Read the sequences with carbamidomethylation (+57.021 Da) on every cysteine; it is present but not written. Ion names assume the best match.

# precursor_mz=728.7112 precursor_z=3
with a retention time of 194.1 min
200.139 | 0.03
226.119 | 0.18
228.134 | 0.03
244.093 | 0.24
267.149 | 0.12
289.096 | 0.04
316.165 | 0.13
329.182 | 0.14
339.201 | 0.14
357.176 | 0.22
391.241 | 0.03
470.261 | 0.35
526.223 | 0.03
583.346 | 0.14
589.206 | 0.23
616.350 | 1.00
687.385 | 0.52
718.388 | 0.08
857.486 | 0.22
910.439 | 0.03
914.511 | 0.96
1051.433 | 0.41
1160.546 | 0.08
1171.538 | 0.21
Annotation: 391.241: y3 +LMK | 616.350: y5 +PQ | 687.385: y6 +A | 857.486: y8 +GL | 914.511: y9 +G | 244.093: b3 +AGD | 357.176: b4 +I | 470.261: b5 +L | 583.346: b6 +L | 1171.538: b12 | 910.439: b9-H2O | 329.182: a4 | 226.119: PQ internal | 228.134: GGL internal | 289.096: CQ internal | 339.201: PQL internal
Assignment: AGDILLCQGAGDVGGLAPQLMK
Chance of being right: 45%
Could also be: AGDILICQGAGDVGGLAPQLMK [45%]

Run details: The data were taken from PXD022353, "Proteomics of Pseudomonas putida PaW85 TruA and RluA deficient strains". Sample from Pseudomonas putida KT2440. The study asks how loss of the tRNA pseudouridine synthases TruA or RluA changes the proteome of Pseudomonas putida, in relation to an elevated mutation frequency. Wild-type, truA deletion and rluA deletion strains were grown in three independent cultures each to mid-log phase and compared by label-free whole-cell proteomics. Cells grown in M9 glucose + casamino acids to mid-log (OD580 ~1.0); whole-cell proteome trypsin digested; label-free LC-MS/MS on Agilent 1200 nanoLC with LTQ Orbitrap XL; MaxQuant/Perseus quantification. Sample details: strain: PaW85 (KT2440 isogenic); material: whole cells; genotype: truA deletion; medium: M9 glucose + casamino acids; time: mid-log phase. Digest: trypsin. Measured on LTQ Orbitrap XL.